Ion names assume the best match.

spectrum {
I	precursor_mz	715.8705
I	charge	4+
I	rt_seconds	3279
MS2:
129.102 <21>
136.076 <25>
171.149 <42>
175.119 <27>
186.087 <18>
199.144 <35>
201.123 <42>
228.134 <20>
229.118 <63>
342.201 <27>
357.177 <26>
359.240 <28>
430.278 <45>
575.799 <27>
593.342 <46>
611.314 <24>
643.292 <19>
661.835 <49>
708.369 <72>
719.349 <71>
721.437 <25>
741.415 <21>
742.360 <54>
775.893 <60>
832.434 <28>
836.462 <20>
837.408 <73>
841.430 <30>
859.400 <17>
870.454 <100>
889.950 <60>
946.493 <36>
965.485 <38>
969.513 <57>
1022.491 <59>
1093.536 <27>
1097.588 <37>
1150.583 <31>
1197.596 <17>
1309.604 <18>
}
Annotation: 175.119 -> y_1 +R, 359.240 -> y_3 +AI, 430.278 -> y_4 +A, 593.342 -> y_5 +Y, 708.369 -> y_6 +D, 837.408 -> y_7 +E, 1022.491 -> y_9 +GQ, 1093.536 -> y_10 +A, 1309.604 -> y_12 +DT, 741.415 -> b_7, 870.454 -> b_8 +E, 1097.588 -> b_10 +VQ, 171.149 -> internal VV-CO, 186.087 -> internal GQ, 199.144 -> internal VV, 201.123 -> internal LD-CO, 228.134 -> internal VQ, 229.118 -> internal LD, 342.201 -> internal IDI, 357.177 -> internal EVQ, 136.076 -> Imm-Y
Best candidate: KVVLDGEEVQIDILDTAGQEDYAAIR (prob. 0.99)
PTMs: none
Formula: C124H202N32O45
Monoisotopic mass: 2859.4502 Da
Precursor error: +0.9 ppm
Measured neutral mass: 2859.453 Da
Order not fixed by the main ion series: K1-E7, V9-Q10, I11-L14, D15-T16, G18-Q19, A24-I25

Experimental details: The sample is from Homo sapiens. Digest: trypsin. Fragmentation technique: HCD.